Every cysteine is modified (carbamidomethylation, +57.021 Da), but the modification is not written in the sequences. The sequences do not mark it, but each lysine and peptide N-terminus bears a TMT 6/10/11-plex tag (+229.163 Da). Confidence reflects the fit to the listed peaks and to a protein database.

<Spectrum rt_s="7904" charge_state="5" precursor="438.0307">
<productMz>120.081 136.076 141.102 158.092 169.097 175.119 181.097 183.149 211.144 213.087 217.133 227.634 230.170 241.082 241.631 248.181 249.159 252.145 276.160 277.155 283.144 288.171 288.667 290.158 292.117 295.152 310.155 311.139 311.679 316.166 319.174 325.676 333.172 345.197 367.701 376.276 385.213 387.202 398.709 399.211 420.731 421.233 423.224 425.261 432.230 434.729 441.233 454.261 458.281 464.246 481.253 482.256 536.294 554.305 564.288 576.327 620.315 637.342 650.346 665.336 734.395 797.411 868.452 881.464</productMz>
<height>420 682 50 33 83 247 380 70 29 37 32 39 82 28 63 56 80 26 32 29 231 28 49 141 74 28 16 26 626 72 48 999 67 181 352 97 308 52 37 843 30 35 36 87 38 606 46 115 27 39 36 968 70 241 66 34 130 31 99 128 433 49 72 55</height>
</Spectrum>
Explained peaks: 175.12 = y1 | 425.26 = y3 | 554.31 = y4 | 345.20 = b1 | 482.26 = b2 | 241.63 = b2++ | 290.16 = b3++ | 650.35 = b4 | 325.68 = b4++ | 797.41 = b5 | 399.21 = b5++ | 868.45 = b6 | 434.73 = b6++ | 158.09 = y1-NH3 | 295.15 = y2-NH3 | 536.29 = y4-H2O | 637.34 = y5-CH4SO | 734.40 = y6-CH4SO | 881.46 = y7-CH4SO | 464.25 = b2-H2O | 454.26 = a2 | 141.10 = int PA-CO | 169.10 = int PA | 183.15 = int PL-CO | 211.14 = int PL | 249.16 = int LY-CO | 277.16 = int LY | 283.14 = int YF-CO | 311.14 = int YF | 316.17 = int PAF | 387.20 = int PAFA | 120.08 = F immonium | 136.08 = Y immonium | 230.17 = tag ion
Leading candidate: DHPAFAPLYFPM(+15.99)ELHR - leaning; or DHPAFAPLYFP(+15.99)MELHR - doubtful; or DHPAFAP(+15.99)LYFPMELHR - doubtful
The fragments leave the site open.

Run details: Organism of origin: Homo sapiens. Proteolysis: trypsin. Spectra from Q Exactive, fragmentation method HCD.